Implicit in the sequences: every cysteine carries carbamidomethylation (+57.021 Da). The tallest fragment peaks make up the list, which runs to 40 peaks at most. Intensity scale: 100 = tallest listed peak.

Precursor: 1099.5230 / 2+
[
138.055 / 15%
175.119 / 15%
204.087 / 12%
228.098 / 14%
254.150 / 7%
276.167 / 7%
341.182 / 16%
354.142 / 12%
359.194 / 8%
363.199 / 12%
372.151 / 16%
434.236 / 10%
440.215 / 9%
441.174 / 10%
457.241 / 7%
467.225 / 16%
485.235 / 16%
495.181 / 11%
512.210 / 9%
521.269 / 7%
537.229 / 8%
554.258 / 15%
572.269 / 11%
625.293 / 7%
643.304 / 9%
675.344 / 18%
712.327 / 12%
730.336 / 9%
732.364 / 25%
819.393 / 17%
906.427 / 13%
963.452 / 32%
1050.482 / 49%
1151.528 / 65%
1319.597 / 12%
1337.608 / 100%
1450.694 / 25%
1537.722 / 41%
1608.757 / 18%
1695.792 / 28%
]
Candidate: GSSGTLSASIWTSGSSGPGSASTR (near certain, 99%)
Molecular formula: C89H144N28O37; Matched intensity: 76%; Bond coverage: 17 of 23; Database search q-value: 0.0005; Order not shown by the fragments: G1-L6, P18-G19
Peak assignments:
y1+	175.12
y2+	276.17
y3+	363.20
y4+	434.24
y5+	521.27
y7+	675.34
y8+	732.36
y9+	819.39
y10+	906.43
y11+	963.45
y12+	1050.48
y13+	1151.53
y14+	1337.61
y15+	1450.69
y16+	1537.72
y17+	1608.76
y18+	1695.79
y14-H2O+	1319.60
b5-H2O+	372.15
b6-H2O+	485.24
b7-H2O+	572.27
b8-H2O+	643.30
b9-H2O+	730.34
int(SGTL)	359.19

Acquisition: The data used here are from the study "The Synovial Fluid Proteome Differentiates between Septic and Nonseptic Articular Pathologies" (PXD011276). The origin of the sample is Equus caballus. The digest was prepared with trypsin. Which instrument? Q Exactive.